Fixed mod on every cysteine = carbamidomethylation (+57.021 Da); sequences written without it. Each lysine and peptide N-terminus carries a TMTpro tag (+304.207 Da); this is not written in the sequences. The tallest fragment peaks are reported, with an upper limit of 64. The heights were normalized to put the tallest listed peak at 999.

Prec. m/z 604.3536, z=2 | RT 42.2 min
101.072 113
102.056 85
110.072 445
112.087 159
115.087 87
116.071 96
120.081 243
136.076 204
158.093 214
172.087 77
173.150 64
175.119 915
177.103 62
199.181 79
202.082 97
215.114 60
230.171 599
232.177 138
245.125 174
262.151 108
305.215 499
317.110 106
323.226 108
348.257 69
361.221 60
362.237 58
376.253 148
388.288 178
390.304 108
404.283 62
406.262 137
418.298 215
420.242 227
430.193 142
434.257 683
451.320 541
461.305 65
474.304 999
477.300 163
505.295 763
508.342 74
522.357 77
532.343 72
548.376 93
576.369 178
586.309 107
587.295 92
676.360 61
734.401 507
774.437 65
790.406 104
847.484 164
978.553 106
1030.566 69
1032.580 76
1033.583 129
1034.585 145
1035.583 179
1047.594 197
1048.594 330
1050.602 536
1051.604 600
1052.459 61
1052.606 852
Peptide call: INSDLVSR
Estimated probability: 99%
PTMs: only the fixed ones | Molecular formula: C45[13C]7H91N13[15N]2O17 | Share of listed intensity explained: 36% | Measured neutral mass: 1206.693 Da | Order not fixed by the main ion series: S3-D4
Ions assigned: 112.087 imm. R-NH3; 158.093 y1-NH3+; 175.119 y1+; 245.125 y2-NH3+; 262.151 y2+; 305.215 intact tag; 317.110 internal-NSD; 361.221 y3+; 390.304 a1+; 418.298 b1+; 430.193 internal-NSDL; 474.304 y4+; 532.343 b2+; 676.360 y6+; 734.401 b4+; 790.406 y7+; 847.484 b5+; 1033.583 b7+; 1034.585 b7+ isotope; 1035.583 b7+ 2nd isotope

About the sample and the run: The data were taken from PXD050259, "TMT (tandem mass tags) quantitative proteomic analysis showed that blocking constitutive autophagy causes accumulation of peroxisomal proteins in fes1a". Organism: Arabidopsis thaliana. Conditions of this sample: material: seedlings; medium: MS solid medium. Enzymatic digestion was performed using trypsin. The measurements used Q Exactive HF as the mass spectrometer and HCD for fragmentation.